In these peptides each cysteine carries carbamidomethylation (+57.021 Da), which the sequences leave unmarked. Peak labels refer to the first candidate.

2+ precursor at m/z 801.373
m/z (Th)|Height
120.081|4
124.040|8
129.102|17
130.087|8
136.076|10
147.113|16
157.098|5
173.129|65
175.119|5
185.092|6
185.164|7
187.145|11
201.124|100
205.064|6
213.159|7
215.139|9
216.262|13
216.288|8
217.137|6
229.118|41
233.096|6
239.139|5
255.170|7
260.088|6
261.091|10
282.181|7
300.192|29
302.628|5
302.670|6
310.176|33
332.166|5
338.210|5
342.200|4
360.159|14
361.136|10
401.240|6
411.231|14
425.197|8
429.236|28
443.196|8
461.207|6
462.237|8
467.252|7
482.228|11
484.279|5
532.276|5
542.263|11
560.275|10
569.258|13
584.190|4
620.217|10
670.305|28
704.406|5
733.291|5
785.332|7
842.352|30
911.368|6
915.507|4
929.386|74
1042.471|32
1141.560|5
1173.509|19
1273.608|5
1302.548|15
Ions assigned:
b(2)	201.12
y(9)	929.39
a(2)	173.13
internal VE	229.12
y(2)	310.18
y(10)	1042.47
y(8)	842.35
b(3)	300.19
b(4)	429.24
y(6)	670.31
y(11)	1173.51
y(1)-18	129.10
y(1)	147.11
y(12)	1302.55
internal VEM	360.16
y(5)	569.26
y(4)	482.23
b(5)-18	542.26
b(5)	560.28
imm Y	136.08
internal EM	261.09
internal SGDT	361.14
y(1)-17	130.09
internal LV-28	185.16
internal LV	213.16
y(7)	785.33
b(3)-18	282.18
y(9)-18	911.37
internal EM-28	233.10
internal SGD	260.09
internal EMIS	461.21
a(4)	401.24
internal MIS	332.17
internal LVE	342.20
Proposed peptides:
* SLVEMISGDTSGDYK, near certain, 99%
Monoisotopic mass: 1600.7291 Da
Explained intensity: 77%
Bonds covered: 12 of 14
Protein match: Annexin (EmuJ_000243600, A0A087W1V1)
Taxon: Echinococcus multilocularis
Precursor neutral mass: 1600.731 Da
Order not shown by the fragments: S1-L2, G12-D13

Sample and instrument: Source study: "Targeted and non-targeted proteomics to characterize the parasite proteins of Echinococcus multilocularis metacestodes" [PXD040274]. The sample material stems from Echinococcus multilocularis. Sample details: material: metacestode vesicle tissue; method: nanoLC C18, Q Exactive, data-dependent label-free. Peptides were produced with trypsin as the protease. The method of fragmentation was HCD.